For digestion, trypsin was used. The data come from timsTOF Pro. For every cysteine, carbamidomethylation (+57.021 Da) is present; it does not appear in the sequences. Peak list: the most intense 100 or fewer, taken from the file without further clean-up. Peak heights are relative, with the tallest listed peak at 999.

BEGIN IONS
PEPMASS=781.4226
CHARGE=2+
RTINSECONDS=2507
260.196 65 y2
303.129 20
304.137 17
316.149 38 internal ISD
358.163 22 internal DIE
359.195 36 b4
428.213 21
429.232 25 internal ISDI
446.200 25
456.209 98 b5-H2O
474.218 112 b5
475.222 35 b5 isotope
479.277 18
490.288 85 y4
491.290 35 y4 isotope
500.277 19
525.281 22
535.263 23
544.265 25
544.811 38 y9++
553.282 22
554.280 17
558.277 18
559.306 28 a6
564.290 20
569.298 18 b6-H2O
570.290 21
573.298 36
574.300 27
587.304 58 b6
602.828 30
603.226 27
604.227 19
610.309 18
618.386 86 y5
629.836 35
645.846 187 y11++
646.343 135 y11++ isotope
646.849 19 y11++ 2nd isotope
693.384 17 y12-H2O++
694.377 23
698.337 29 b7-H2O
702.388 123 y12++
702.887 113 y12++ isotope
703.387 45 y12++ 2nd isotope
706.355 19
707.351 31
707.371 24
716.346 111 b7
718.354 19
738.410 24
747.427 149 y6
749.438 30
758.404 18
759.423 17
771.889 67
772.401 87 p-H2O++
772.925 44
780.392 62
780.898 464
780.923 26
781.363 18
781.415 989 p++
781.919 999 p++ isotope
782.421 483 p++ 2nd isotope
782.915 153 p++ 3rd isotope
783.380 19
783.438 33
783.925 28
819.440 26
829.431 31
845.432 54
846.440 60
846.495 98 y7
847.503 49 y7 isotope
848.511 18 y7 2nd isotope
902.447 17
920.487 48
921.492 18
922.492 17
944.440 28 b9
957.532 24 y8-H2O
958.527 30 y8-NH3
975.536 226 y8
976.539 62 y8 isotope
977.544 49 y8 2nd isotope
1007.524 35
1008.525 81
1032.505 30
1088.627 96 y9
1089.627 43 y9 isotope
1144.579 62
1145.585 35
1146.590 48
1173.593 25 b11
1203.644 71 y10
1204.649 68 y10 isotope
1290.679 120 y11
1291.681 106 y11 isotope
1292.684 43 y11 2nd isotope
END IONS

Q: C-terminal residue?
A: The residue is lysine (K).

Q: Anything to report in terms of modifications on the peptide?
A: No reportable modification.

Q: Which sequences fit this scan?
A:
1. SAISDIEVEKTELK	0.99

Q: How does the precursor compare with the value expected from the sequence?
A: The calculated value is m/z 781.4196, and the resulting error is +3.8 ppm.

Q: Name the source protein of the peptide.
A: Valine--tRNA ligase, mitochondrial (EDS130_LOCUS12647, A0A814DTF5, Adineta ricciae), residues 312 to 325 (not unique: other genes encoding it, 8).

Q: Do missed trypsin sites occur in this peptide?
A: It contains 1, located after K10.

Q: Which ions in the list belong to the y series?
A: y2, y4, y5, y6, y7, y8, y9, y10, y11 and y12.